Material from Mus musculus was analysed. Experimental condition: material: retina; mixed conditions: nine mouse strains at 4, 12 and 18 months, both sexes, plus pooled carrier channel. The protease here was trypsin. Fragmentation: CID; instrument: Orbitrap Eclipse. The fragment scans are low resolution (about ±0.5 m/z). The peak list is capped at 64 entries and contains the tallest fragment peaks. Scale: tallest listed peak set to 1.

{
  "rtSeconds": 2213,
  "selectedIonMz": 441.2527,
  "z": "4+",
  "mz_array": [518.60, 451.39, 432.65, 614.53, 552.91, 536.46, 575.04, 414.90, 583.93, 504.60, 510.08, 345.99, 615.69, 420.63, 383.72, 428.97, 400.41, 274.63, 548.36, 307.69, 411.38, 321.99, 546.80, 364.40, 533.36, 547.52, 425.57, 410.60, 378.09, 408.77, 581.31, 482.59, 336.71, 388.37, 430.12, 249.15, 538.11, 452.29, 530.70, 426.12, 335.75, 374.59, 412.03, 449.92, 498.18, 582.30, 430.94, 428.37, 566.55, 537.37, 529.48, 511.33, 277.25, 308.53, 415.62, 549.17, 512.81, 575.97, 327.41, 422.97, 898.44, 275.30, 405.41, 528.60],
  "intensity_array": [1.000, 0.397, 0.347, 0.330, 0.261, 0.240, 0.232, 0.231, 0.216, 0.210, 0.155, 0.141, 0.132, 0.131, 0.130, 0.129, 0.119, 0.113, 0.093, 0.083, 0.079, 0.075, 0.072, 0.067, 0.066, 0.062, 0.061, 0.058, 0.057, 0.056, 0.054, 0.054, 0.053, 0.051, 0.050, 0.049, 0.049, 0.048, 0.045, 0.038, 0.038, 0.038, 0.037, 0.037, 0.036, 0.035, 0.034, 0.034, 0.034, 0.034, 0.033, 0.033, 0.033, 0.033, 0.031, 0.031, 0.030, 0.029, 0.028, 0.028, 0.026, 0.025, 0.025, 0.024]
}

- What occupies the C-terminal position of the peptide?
  It is lysine (K).

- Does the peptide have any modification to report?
  Yep: a TMTpro tag on the N-terminus and a TMTpro tag on K9.

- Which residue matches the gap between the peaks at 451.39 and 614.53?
  The peaks are 163.14 apart, matching tyrosine (Y) with residue mass 163.06.

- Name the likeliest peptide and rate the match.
  (tmtpro)-NNHEVHIYK(tmtpro) (prob. 99%)

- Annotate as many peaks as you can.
  b6^2 at 518.60; y1 at 451.39; y4^2 at 432.65; y2 at 614.53; b7^2 at 575.04; b6^3 at 345.99; b7^3 at 383.72; b4^2 at 400.41; y2^2 at 307.69; b2 at 533.36; y1 isotope at 452.29; b5 at 898.44

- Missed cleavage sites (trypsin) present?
  Zero missed sites.

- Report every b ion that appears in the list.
  b2, b4, b5, b6 and b7.

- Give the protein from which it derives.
  Actin-related protein 2/3 complex subunit 1A (Arpc1a, Q9R0Q6), residues 28 to 36 (other genes whose proteins hold it: 1).

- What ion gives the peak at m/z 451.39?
  Ion: y1. m/z: 451.39. Corresponds to the last residue (K), charge 1+.